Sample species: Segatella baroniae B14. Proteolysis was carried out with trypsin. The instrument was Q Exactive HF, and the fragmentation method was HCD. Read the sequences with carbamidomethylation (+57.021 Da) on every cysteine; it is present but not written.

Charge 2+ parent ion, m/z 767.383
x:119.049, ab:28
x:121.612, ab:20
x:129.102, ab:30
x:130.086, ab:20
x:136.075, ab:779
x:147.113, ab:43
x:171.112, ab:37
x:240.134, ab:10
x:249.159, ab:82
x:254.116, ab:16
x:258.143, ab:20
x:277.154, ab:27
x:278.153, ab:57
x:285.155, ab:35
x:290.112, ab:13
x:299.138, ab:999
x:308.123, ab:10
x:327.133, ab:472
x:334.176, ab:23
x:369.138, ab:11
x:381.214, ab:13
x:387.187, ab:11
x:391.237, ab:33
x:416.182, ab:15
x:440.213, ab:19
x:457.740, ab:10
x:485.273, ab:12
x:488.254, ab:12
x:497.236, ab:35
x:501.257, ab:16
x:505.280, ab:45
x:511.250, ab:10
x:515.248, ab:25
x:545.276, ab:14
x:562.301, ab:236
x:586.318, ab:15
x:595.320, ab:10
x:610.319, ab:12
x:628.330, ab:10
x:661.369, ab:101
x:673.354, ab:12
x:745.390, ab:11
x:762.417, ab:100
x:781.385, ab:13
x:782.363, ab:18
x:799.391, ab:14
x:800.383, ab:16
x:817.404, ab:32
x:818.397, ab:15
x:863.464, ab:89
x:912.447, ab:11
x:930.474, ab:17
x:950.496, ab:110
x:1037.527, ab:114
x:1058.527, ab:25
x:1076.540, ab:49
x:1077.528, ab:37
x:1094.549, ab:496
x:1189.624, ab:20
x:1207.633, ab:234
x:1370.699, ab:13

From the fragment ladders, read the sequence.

The uncharged mass of the precursor at m/z 767.383 (2+) is 1532.751 Da.

Stepping through the y ions from the C-terminus, beginning from water plus a proton (19.018):
y1 147.113: +128.095 = K
y2 278.153: +131.040 = M
y3 391.237: +113.084 = L/I
y4 505.280: +114.043 = N
y5 562.301: +57.021 = G
y6 661.369: +99.068 = V
y7 762.417: +101.048 = T
y8 863.464: +101.047 = T
y9 950.496: +87.032 = S
y10 1037.527: +87.031 = S
y11 1094.549: +57.022 = G
y12 1207.633: +113.084 = L/I
y13 1370.699: +163.066 = Y
Mass difference, last y ion to MH+: 163.06 = Y

b series from the N-terminal end, starting value H+ (1.007):
b2 327.133: +326.126 = perhaps Y + Y
b3 440.213: +113.080 = L/I
b4 497.236: +57.023 = G

Matched peptide: YYIGSSTTVGNLMK. Calculated mass: 1532.754 Da. These steps cannot tell L from I.

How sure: 0.99
Fragment matches:
* 299.138 = a2
* 136.075 = Imm-Y
* 1094.549 = y11
* 327.133 = b2
* 562.301 = y5
* 1207.633 = y12
* 1037.527 = y10
* 950.496 = y9
* 661.369 = y6
* 762.417 = y7
* 863.464 = y8
* 249.159 = int(YI-28)
* 278.153 = y2
* 1076.540 = y11-18
* 505.280 = y4
* 147.113 = y1
* 171.112 = int(IG)
* 1077.528 = y11-17
* 285.155 = int(GNL)
* 497.236 = b4
* 391.237 = y3
* 129.102 = y1-18
* 277.154 = int(YI)
* 334.176 = int(YIG)
* 130.086 = y1-17
* 1189.624 = y12-18
* 258.143 = int(IGS)
* 440.213 = b3
* 545.276 = y5-17
* 1370.699 = y13
* 488.254 = y4-17
* 745.390 = y7-17
* 595.320 = y12-18(2+)
* 240.134 = int(IGS-18)